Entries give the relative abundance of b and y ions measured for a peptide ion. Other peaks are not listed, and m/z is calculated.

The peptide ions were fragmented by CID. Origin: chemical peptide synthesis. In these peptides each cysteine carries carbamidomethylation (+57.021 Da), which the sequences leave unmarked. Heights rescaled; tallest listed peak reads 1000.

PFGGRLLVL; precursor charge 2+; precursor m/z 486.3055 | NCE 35
231.170(80) [y2]; 245.128(170) [b2]; 302.150(20) [b3]; 314.682(20) [b6++]; 371.224(210) [b7++]; 420.758(1000) [b8++]; 437.779(20) [y8++]; 515.273(20) [b5];
628.357(30) [b6]; 670.461(30) [y6]; 727.482(750) [y7]; 741.441(220) [b7]; 840.509(150) [b8]; 874.551(160) [y8]

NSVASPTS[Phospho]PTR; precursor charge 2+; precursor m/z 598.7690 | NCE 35
175.119(20) [y1]; 202.082(90) [b2]; 276.167(10) [y2]; 301.151(540) [b3]; 369.663(50) [y6++]; 372.188(240) [b4]; 373.219(110) [y3]; 413.179(70) [y7++];
448.697(30) [y8++]; 459.220(120) [b5]; 498.232(170) [y9++]; 540.218(60) [y4]; 541.748(90) [y10++]; 556.273(30) [b6]; 641.265(40) [y5]; 657.320(20) [b7];
738.318(590) [y6]; 824.319(20) [b8]; 825.350(800) [y7]; 896.387(1000) [y8]; 995.456(160) [y9]; 1022.419(20) [b10]

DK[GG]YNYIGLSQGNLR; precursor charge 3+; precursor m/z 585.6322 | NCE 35
175.119(30) [y1]; 261.121(10) [b3++]; 288.203(70) [y2]; 294.167(40) [y5++]; 337.683(180) [y6++]; 358.172(70) [b2]; 394.225(100) [y7++]; 399.674(70) [b5++];
402.246(100) [y3]; 422.735(280) [y8++]; 456.217(360) [b6++]; 459.267(1000) [y4]; 479.277(190) [y9++]; 484.727(80) [b7++]; 521.235(70) [b3]; 541.269(510) [b8++];
560.809(100) [y10++]; 617.831(60) [y11++]; 635.278(90) [b4]; 648.815(340) [b10++]; 674.358(740) [y6]; 677.325(150) [b11++]; 699.362(80) [y12++]; 734.347(130) [b12++];
787.442(60) [y7]; 790.889(80) [b13++]; 798.342(450) [b5]; 844.464(600) [y8]; 911.426(240) [b6]; 957.548(20) [y9]; 968.447(150) [b7]; 1081.531(100) [b8];
1168.563(20) [b9]

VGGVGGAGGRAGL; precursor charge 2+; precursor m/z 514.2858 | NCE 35
157.097(20) [b2]; 214.119(130) [b3]; 260.160(20) [y3]; 313.187(150) [b4]; 358.196(30) [y9++]; 370.208(80) [b5]; 384.709(10) [b10++]; 407.730(30) [y10++];
416.262(20) [y4]; 420.228(50) [b11++]; 427.230(60) [b6]; 436.241(120) [y11++]; 448.738(60) [b12++]; 464.752(100) [y12++]; 473.283(100) [y5]; 498.267(140) [b7];
530.305(480) [y6]; 555.289(20) [b8]; 601.342(150) [y7]; 658.363(310) [y8]; 715.385(1000) [y9]; 768.411(70) [b10]; 814.453(30) [y10]; 839.448(20) [b11];
871.474(30) [y11]; 928.496(20) [y12]